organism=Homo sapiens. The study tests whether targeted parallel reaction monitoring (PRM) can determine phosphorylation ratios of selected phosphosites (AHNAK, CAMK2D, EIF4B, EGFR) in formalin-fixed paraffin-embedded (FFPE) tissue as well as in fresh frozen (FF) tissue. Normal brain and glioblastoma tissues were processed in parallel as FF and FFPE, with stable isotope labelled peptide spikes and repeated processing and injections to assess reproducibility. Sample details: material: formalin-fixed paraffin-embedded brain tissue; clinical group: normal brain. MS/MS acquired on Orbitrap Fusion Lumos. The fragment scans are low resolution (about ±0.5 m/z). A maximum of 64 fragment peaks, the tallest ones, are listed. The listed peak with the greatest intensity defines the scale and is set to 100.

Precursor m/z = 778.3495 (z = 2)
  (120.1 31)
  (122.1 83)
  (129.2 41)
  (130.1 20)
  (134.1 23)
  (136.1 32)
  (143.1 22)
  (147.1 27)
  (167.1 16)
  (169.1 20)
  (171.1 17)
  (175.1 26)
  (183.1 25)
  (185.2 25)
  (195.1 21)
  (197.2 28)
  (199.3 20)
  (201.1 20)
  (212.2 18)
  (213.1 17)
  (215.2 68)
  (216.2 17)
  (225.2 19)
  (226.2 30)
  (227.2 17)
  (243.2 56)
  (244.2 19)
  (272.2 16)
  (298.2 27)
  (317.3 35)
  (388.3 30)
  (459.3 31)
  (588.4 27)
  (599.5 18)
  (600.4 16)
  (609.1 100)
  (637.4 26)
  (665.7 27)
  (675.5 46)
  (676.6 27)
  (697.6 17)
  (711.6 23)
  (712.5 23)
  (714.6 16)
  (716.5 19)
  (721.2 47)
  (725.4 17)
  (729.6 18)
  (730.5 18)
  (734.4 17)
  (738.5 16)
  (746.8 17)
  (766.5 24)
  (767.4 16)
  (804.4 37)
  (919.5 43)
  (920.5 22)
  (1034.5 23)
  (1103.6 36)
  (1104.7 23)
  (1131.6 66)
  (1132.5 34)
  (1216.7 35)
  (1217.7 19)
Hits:
#1 ELLS(+79.97)NDESEAAGLK, probability 99%
PTMs: phosphorylation on S4
Formula: C61H103N16O29P
Calculated monoisotopic mass: 1554.6814 Da
Cleavages seen: 9 of 13
From protein: PH and SEC7 domain-containing protein 3 (PSD3, Q9NYI0)
Protein positions: 994-1007
Species: Homo sapiens
Precursor neutral mass: 1554.684 Da
What each peak is:
129.2: y(1)-H2O+
147.1: y(1)+
215.2: a(2)+
225.2: b(2)-H2O+
243.2: b(2)+
317.3: y(3)+
388.3: y(4)+
459.3: y(5)+
588.4: y(6)+
637.4: b(5)+
675.5: y(7)+
676.6: y(7)+ isotope
729.6: precursor-H3PO4++
734.4: b(6)-H2O+
804.4: y(8)+
919.5: y(9)+
920.5: y(9)+ isotope